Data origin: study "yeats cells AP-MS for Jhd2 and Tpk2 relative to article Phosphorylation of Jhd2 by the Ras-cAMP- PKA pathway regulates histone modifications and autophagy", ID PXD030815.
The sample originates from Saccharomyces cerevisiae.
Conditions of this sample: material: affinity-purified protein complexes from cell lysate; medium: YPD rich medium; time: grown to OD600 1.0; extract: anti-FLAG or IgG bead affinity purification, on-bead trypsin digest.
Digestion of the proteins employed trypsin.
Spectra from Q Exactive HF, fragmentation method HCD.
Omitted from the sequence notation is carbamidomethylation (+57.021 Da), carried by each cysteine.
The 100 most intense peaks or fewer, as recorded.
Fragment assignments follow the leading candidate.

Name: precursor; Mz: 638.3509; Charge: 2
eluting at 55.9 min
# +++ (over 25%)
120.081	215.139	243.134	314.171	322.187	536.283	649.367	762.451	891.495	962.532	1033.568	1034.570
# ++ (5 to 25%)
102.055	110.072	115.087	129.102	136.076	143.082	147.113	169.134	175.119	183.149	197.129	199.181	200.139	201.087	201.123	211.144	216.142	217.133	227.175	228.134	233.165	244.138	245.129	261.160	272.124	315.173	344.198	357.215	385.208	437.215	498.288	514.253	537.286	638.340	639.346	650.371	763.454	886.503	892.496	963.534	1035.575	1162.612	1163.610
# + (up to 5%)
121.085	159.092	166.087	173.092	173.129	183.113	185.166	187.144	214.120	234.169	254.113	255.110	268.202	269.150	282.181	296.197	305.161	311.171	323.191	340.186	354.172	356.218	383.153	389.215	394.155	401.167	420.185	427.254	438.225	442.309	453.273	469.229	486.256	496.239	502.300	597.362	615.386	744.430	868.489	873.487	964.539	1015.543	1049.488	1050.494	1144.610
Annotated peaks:
immonium E	102.06
AA-CO internal	115.09
immonium F	120.08
immonium F 13C	121.09
AA internal	143.08
y1	166.09
EA-CO internal	173.09
LL-CO internal	199.18
EA internal	201.09
a2	215.14
a2 13C	216.14
LL internal	227.18
b2	243.13
b2 13C	244.14
EAA-H2O internal	254.11
EAA internal	272.12
y2-NH3	305.16
b3	314.17
b3 13C	315.17
y2	322.19
y2 13C	323.19
ELL internal	356.22
a4	357.22
b4	385.21
EAAE internal	401.17
y3-NH3	420.19
AELL internal	427.25
y3	437.22
a5	486.26
b5-H2O	496.24
b5	514.25
y4	536.28
y4 13C	537.29
y5	649.37
y5 13C	650.37
y6	762.45
y6 13C	763.45
y7-H2O	873.49
y7	891.50
y7 13C	892.50
y8	962.53
y8 13C	963.53
y8 13C2	964.54
y9	1033.57
y9 13C	1034.57
y9 13C2	1035.58
y10-H2O	1144.61
y10	1162.61
y10 13C	1163.61
ID: LEAAELLVDRF
Certainty: confident, 99%
Modifications: none
Calculated mass: 1274.6871 Da
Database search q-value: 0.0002